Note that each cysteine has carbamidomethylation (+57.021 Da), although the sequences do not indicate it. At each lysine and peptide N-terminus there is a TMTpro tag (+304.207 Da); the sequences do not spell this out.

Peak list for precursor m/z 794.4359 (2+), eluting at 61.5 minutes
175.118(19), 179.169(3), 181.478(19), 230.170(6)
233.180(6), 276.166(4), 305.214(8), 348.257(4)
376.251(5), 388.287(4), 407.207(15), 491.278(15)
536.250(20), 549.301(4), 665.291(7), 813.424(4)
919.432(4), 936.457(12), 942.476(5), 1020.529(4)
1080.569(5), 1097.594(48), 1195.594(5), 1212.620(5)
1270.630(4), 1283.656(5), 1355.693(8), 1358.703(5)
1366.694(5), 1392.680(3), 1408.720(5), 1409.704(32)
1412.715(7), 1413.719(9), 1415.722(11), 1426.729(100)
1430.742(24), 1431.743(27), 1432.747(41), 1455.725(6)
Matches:
* ADKEEMTR 99%
Formula: C54[13C]14H116N14[15N]4O22S
Error: -0.7 ppm
Share of listed intensity explained: 31%
Protein match: V-type proton ATPase subunit C 1 (Atp6v1c1, Q9Z1G3)
Species: Mus musculus
Precursor neutral mass: 1586.857 Da
Peak labels:
175.118	y1
276.166	y2
305.214	tag ion
348.257	a1
376.251	b1
407.207	y3
491.278	b2
536.250	y4
549.301	y6²⁺
665.291	y5
1080.569	y6-NH3
1097.594	y6
1195.594	y7-NH3
1212.620	y7

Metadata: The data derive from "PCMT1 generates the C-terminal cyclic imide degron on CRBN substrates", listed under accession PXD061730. Species in the dataset: Homo sapiens and Mus musculus. Sample details: run type: fraction series; material: hippocampus; tmt channels: wild type and Crbn knockout mice (4 each); fraction: 14. Enzymatic digestion was performed using trypsin. Spectra from Orbitrap Eclipse, fragmentation method HCD.